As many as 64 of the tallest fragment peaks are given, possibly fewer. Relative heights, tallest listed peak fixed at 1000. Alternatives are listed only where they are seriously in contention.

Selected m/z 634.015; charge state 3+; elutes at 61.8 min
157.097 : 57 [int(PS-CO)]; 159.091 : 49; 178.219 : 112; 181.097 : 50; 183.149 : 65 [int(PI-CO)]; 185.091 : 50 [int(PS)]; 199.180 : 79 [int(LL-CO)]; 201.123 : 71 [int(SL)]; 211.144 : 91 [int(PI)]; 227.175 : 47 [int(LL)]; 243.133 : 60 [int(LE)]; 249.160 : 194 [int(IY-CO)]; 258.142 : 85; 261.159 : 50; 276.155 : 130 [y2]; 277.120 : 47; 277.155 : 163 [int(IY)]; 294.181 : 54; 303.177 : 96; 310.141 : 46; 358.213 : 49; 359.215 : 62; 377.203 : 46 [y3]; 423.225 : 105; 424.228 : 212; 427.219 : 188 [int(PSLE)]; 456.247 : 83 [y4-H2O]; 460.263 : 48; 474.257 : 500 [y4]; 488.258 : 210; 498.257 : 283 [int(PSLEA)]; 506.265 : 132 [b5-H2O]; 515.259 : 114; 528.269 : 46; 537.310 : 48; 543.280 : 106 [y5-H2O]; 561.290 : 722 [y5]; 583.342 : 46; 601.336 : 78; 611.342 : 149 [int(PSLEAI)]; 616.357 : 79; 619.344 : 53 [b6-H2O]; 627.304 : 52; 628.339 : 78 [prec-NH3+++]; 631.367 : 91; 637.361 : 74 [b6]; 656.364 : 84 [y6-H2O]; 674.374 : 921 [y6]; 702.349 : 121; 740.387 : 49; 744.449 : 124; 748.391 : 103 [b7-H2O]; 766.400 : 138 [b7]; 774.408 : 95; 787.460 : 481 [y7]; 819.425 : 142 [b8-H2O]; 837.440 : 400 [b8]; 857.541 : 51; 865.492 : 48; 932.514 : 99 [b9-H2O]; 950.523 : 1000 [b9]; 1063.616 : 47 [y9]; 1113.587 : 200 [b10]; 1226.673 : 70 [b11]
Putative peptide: EPIPSLEAIYLLSPTEK
Match confidence: very strong, 99%
Modified residues: none
Formula: C88H142N18O28
Monoisotopic mass: 1899.0241 Da
Explained intensity: 75%
Bond coverage: 10 of 16
Protein's organism: Homo sapiens
Precursor neutral mass: 1899.023 Da
Order not shown by the fragments: E1-L6, E16-K17

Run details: The sample is from Homo sapiens. The sample: strain: HEK-293T; material: cells; genotype: Flag empty vector; treatment: anti-Flag immunoprecipitation; time: 48 h after transfection; extract: Flag M2-agarose pull-down, SDS-PAGE. The digesting enzyme was trypsin. Spectra from Orbitrap Fusion Lumos, fragmentation method HCD.